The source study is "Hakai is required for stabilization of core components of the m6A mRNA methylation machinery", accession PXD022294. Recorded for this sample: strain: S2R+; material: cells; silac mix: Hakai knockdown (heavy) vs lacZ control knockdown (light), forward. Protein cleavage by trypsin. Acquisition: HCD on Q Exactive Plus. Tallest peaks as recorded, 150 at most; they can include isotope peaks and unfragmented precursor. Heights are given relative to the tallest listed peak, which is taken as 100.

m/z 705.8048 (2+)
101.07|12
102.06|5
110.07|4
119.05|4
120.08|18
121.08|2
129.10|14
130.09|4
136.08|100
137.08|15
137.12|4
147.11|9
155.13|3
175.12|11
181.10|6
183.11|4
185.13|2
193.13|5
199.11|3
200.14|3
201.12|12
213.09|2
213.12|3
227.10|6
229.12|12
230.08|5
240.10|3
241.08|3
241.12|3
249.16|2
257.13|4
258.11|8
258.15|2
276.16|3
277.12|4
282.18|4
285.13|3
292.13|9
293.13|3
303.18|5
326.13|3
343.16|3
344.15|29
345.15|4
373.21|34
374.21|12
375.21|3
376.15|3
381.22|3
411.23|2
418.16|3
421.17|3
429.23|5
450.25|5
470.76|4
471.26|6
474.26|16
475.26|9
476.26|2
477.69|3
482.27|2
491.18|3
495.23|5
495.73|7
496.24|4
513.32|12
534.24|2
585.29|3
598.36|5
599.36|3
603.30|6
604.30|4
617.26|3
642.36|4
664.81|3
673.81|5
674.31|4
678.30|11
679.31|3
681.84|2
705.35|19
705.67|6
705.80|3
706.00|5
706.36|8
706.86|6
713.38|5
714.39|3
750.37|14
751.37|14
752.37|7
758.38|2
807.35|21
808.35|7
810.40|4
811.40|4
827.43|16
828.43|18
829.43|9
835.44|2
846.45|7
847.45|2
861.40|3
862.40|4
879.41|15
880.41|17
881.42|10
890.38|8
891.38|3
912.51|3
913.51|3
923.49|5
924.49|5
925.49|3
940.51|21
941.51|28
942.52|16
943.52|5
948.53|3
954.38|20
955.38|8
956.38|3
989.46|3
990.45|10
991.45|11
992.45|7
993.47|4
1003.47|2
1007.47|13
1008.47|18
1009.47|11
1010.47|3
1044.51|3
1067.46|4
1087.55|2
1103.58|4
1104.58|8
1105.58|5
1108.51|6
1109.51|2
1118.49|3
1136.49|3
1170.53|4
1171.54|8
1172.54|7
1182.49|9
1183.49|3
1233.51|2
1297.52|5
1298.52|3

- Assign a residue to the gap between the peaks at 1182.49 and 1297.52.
  The residue mass of aspartate (D) is 115.03, which matches the gap of 115.03.

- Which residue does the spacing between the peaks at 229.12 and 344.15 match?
  The difference is 115.03, which corresponds to aspartate (D), residue mass 115.03.

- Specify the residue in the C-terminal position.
  Arginine [R].

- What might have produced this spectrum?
  1. LDDLM(ox)EC(nem)FQR: 99%

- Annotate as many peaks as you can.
  y1 +R 175.12, y2 +Q 303.18, y3 +F 450.25, y4 +C(nem) 678.30, y5 +E 807.35, y6 +M(ox) 954.38, y6++ 477.69, y7 +L 1067.46, y7++ 534.24, y8 +D 1182.49, y9 +D 1297.52, b2 +LD 229.12, b3 +D 344.15, y6-CH4SO 890.38, y7-CH4SO 1003.47, y8-CH4SO 1118.49, y9-CH4SO 1233.51, b3-H2O 326.13, a2 201.12, parent-CH4SO++ 673.81, parent++ 705.80, internal DLM(ox) 376.15, internal DDLM(ox) 491.18, immonium Q 101.07, immonium E 102.06, immonium F 120.08, immonium F iso1 121.08, b3 iso1 345.15, parent-CH4SO++ iso1 674.31, y4 iso1 679.31, y5 iso1 808.35, y6-CH4SO iso1 891.38, y6 iso1 955.38, y6 iso2 956.38, y8 iso1 1183.49, y9 iso1 1298.52

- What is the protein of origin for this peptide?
  Splicing factor SRp54 (Srp54, O61646), residues 177 to 186.

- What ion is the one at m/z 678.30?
  The peak at m/z 678.30 is the ion y4, which here means the last 4 residues (CFQR), charge 1+.

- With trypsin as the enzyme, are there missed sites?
  Missed cleavages: none.